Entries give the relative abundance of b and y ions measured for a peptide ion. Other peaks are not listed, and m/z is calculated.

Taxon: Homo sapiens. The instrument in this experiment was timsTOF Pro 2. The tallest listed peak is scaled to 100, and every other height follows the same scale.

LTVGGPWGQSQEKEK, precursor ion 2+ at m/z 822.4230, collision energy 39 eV
	picco 404.250 int. 67 y3
	picco 428.250 int. 100 b5
	picco 533.293 int. 90 y4
	picco 661.352 int. 67 y5
	picco 748.384 int. 41 y6
	picco 933.464 int. 70 y8
	picco 983.495 int. 50 b10
	picco 1119.543 int. 41 y9
	picco 1216.596 int. 25 y10
	picco 1240.596 int. 43 b12
	picco 1273.617 int. 63 y11
	picco 1330.639 int. 97 y12
	picco 1429.707 int. 15 y13
	picco 1497.733 int. 47 b14

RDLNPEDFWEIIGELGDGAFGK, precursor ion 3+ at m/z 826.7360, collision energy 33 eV
	picco 385.219 int. 25 b3
	picco 479.261 int. 26 y5
	picco 494.230 int. 31 b8(2+)
	picco 499.262 int. 43 b4
	picco 587.270 int. 37 b9(2+)
	picco 588.817 int. 25 y12(2+)
	picco 594.288 int. 17 y6
	picco 651.310 int. 49 y7
	picco 651.791 int. 49 b10(2+)
	picco 653.338 int. 15 y13(2+)
	picco 708.333 int. 100 b11(2+)
	picco 725.358 int. 28 b6
	picco 764.394 int. 18 y8
	picco 764.875 int. 26 b12(2+)
	picco 793.386 int. 41 b13(2+)
	picco 840.385 int. 14 b7
	picco 857.907 int. 33 b14(2+)
	picco 893.436 int. 47 y9
	picco 942.960 int. 29 b16(2+)
	picco 950.458 int. 42 y10
	picco 987.453 int. 21 b8
	picco 990.473 int. 25 y18(2+)
	picco 1000.473 int. 34 b17(2+)
	picco 1063.542 int. 39 y11
	picco 1064.503 int. 40 b19(2+)
	picco 1138.037 int. 24 b20(2+)
	picco 1166.548 int. 6 b21(2+)
	picco 1173.532 int. 19 b9
	picco 1176.626 int. 32 y12
	picco 1302.575 int. 24 b10
	picco 1305.668 int. 20 y13
	picco 1415.659 int. 20 b11

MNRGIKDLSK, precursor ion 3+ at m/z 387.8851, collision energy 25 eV
	picco 347.229 int. 67 y3
	picco 350.700 int. 77 b6(2+)
	picco 402.192 int. 76 b3
	picco 408.213 int. 70 b7(2+)
	picco 459.213 int. 21 b4
	picco 462.256 int. 28 y4
	picco 464.755 int. 56 b8(2+)
	picco 508.271 int. 100 b9(2+)
	picco 515.804 int. 59 y9(2+)
	picco 572.297 int. 30 b5
	picco 590.351 int. 76 y5
	picco 700.392 int. 26 b6
	picco 703.435 int. 19 y6
	picco 760.456 int. 49 y7
	picco 815.419 int. 30 b7

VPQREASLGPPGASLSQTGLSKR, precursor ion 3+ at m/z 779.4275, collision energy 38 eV
	picco 495.291 int. 39 y9(2+)
	picco 518.283 int. 71 b10(2+)
	picco 574.325 int. 38 y11(2+)
	picco 595.320 int. 40 b12(2+)
	picco 610.331 int. 39 b5
	picco 630.838 int. 39 b13(2+)
	picco 674.354 int. 44 b14(2+)
	picco 728.399 int. 31 y15(2+)
	picco 730.896 int. 47 b15(2+)
	picco 768.400 int. 14 b7
	picco 774.412 int. 35 b16(2+)
	picco 789.458 int. 34 y7
	picco 876.490 int. 34 y8
	picco 881.484 int. 50 b8
	picco 917.476 int. 100 b19(2+)
	picco 989.574 int. 7 y9
	picco 1035.558 int. 28 b10
	picco 1147.643 int. 16 y11
	picco 1189.632 int. 23 b12
	picco 1347.702 int. 12 b14
	picco 1547.818 int. 20 b16

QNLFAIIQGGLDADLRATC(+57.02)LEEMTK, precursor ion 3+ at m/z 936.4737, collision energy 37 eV
	picco 356.193 int. 100 b3
	picco 503.261 int. 80 b4
	picco 508.244 int. 45 y4
	picco 574.298 int. 50 b5
	picco 687.382 int. 43 b6
	picco 733.853 int. 38 y12(2+)
	picco 800.466 int. 54 b7
	picco 911.937 int. 55 y16(2+)
	picco 928.525 int. 46 b8
	picco 940.448 int. 64 y17(2+)
	picco 985.547 int. 33 b9
	picco 1004.477 int. 54 y18(2+)
	picco 1061.019 int. 64 y19(2+)
	picco 1117.561 int. 38 y20(2+)
	picco 1153.080 int. 26 y21(2+)
	picco 1226.614 int. 92 y22(2+)
	picco 1283.156 int. 55 y23(2+)
	picco 1331.154 int. 51 b24(2+)
	picco 1341.716 int. 27 b13
	picco 1351.671 int. 26 y11